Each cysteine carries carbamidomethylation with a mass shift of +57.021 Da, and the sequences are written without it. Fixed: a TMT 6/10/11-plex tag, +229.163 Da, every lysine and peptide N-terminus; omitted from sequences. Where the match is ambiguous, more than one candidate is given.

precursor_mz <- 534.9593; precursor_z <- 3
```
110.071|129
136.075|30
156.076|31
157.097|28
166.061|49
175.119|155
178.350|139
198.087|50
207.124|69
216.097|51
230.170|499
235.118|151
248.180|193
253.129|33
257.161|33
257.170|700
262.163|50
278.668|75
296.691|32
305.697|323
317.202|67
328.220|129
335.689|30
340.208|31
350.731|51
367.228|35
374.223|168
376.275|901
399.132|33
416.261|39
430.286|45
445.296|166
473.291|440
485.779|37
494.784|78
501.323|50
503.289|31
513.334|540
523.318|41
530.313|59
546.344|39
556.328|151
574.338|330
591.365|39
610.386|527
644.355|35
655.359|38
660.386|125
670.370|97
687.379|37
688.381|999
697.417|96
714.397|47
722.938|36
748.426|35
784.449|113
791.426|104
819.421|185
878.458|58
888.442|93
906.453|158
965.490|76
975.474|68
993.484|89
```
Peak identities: 376.275 (y1 +K); 513.334 (y2 +H); 257.170 (y2++); 610.386 (y3 +P); 305.697 (y3++); 697.417 (y4 +S); 784.449 (y5 +S); 317.202 (b1 +S); 374.223 (b2 +G); 473.291 (b3 +V); 574.338 (b4 +T); 688.381 (b5 +N); 819.421 (b6 +M); 906.453 (b7 +S); 993.484 (b8 +S); 340.208 (y4-H2O++); 556.328 (b4-H2O); 670.370 (b5-H2O); 888.442 (b7-H2O); 975.474 (b8-H2O); 445.296 (a3); 546.344 (a4); 660.386 (a5); 791.426 (a6); 878.458 (a7); 965.490 (a8); 157.097 (internal GV); 198.087 (internal TN-H2O); 207.124 (internal PH-CO); 216.097 (internal TN); 235.118 (internal PH); 110.071 (imm H); 230.170 (whole tag)
Peptide call: SGVTNMSSPHK
Reliability: 99%
PTMs: only the fixed ones | Calculated mass: 1601.8601 Da | Mass error: -2.5 ppm | Matched intensity: 81% | Bond coverage: 10 of 10 | Neutral mass: 1601.856 Da | Order not fixed by the main ion series: none

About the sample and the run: The study's record names Homo sapiens and Mus musculus. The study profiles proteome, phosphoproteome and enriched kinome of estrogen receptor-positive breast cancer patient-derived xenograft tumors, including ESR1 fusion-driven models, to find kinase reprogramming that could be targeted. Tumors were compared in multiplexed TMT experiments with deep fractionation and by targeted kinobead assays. Sample details: material: patient-derived xenograft tumor; clinical group: ER-positive breast cancer; fraction: 04. The sample was digested using trypsin. Instrument used: LTQ Orbitrap. Fragmentation used: HCD.